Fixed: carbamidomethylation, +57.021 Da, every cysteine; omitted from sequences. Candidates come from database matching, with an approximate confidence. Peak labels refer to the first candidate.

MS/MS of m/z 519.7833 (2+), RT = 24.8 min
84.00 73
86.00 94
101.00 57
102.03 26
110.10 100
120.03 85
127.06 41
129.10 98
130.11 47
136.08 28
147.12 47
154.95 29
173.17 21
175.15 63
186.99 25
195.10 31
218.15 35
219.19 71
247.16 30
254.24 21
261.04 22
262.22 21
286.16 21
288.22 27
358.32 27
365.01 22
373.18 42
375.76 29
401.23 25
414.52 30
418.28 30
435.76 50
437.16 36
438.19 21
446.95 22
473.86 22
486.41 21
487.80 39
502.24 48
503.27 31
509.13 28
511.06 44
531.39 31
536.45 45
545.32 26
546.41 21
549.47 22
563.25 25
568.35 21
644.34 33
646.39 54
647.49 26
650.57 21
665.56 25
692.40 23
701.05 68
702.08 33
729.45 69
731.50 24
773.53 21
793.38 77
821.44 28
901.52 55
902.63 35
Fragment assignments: y1 +K (147.12); y2 +A (218.15); y5 +VGE (503.27); y7 +ID (731.50); y9 +GL (901.52); b2 +HG (195.10); b5 +LID (536.45); b7 +VG (692.40); b8 +E (821.44); b9++ +A (446.95); y1-H2O (129.10); parent-H2O++ (511.06); imm. L/I (86.00); y9 isotope (902.63)
Proposed peptides:
  HGLIDVGEAK [almost certain, 99%]
Modifications: none
Chemical formula: C45H75N13O15
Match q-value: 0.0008
Protein: ABC transporter transmembrane region domain-containing protein (TGME49_320460, S8FD11)
Residues: 708-717
Taxon: Toxoplasma gondii
Observed mass: 1037.552 Da
Residues whose order the peaks leave open: I4-D5, V6-G7

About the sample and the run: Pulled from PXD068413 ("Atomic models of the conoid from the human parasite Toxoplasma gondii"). Biological source: Toxoplasma gondii. The sample was digested using trypsin. The data come from Orbitrap Eclipse. Fragments were measured at unit resolution, so match them within 0.5 m/z.